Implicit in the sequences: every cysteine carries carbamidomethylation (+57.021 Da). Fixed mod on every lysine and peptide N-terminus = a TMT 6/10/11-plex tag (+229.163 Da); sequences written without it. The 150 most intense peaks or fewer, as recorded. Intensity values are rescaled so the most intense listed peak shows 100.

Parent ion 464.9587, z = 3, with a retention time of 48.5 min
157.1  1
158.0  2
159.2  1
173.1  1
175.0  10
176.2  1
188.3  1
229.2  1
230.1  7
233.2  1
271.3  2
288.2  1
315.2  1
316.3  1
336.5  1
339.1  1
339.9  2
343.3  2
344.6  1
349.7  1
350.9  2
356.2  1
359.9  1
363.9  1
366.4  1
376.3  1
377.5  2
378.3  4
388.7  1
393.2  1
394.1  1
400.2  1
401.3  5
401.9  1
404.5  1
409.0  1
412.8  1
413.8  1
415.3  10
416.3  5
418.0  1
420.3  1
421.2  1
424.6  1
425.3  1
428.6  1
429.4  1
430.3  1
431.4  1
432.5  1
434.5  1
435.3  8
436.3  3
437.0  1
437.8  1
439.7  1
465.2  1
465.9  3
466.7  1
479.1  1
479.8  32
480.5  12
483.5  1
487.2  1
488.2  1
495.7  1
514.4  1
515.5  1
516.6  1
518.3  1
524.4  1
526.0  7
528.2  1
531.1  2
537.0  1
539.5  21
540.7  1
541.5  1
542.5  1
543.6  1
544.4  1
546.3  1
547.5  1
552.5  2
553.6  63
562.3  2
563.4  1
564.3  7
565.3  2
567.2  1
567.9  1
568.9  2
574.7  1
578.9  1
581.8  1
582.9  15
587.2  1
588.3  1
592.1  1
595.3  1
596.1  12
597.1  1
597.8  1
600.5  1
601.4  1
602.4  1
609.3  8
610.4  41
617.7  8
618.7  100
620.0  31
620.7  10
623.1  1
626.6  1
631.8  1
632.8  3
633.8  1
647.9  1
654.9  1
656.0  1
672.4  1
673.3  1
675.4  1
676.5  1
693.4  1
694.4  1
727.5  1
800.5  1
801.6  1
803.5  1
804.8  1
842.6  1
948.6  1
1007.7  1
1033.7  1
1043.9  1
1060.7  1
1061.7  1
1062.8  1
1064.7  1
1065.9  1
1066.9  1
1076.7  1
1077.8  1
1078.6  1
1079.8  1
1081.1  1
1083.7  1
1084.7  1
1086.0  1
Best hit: LKEEFIR, good, 85%; IKEEFIR, speculative, 10%
Leucine and isoleucine cannot be told apart here.
PTMs: only the fixed ones
Monoisotopic mass: 1391.8542 Da
Precursor error: +0.0 ppm
Matched intensity: 34%
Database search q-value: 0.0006
Measured neutral mass: 1391.854 Da
Labelled peaks (best match):
553.6	b5(2+)
610.4	b6(2+)
479.8	b4(2+)
415.3	b3(2+)
175.0	y1
435.3	y3
564.3	y4
526.0	y6(2+)
436.3	y3 iso1
565.3	y4 iso1

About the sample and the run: The biological material was derived from Pelagomonas calceolata. Conditions of this sample: strain: CCMP1756; material: cells; medium: Aquil synthetic seawater; mixed conditions: iron replete, deplete and resupply at high and low light, day and night, plus pooled reference; fraction: 4. Proteins were proteolysed with trypsin. Peptides were fragmented with CID and the spectra were recorded on LTQ Orbitrap Velos. Expect fragment mass errors of up to 0.5 m/z.